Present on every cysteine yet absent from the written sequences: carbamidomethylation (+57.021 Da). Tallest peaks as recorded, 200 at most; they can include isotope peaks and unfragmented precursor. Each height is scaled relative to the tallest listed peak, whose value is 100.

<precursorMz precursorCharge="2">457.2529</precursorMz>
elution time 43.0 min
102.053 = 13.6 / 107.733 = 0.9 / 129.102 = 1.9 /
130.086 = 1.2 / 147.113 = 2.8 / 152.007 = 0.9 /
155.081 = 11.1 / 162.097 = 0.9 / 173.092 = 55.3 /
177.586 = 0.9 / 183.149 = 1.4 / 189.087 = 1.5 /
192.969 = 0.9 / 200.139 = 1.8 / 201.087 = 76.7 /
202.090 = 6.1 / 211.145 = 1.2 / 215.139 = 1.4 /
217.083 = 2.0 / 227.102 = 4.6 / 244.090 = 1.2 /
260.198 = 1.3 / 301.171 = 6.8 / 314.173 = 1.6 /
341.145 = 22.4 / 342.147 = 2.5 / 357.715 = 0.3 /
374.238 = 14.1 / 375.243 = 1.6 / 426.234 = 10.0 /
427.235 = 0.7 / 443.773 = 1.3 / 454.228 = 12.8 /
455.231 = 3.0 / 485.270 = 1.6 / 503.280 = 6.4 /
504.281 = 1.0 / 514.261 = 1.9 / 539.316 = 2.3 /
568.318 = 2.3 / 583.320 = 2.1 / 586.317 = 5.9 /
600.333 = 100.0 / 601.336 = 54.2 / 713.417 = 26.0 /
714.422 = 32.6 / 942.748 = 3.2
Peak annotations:
ion	m/z
imm(E)	102.05
y1-H2O	129.10
y1-NH3	130.09
y1	147.11
a2	173.09
int LP-CO	183.15
b2	201.09
b2 iso1	202.09
int LP	211.15
int PE	227.10
y2	260.20
b3	314.17
int PEN	341.15
int PEN iso1	342.15
y3	374.24
y3 iso1	375.24
int LPEN	454.23
int LPEN iso1	455.23
y4-H2O	485.27
y4	503.28
y4 iso1	504.28
y5	600.33
y5 iso1	601.34
y6	713.42
Putative peptide: AELPENLK (confidence 0.99)
Modifications: none; Chemical formula: C40H68N10O14; Intensity explained: 82%; Cleavages seen: 6 of 7; Protein match: Male fertility factor kl5 (kl-5, Q5LJN5); Position in protein: 2051-2058; Species: Drosophila melanogaster; Residues the ladder does not order: A1-E2

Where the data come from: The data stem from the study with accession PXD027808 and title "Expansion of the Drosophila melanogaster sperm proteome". The sample comes from Drosophila melanogaster. The sample: strain: w1118; material: sperm from seminal vesicles; time: 7 days old; medium: cornmeal medium. Digestion of the proteins employed trypsin. MS instrument: Q Exactive.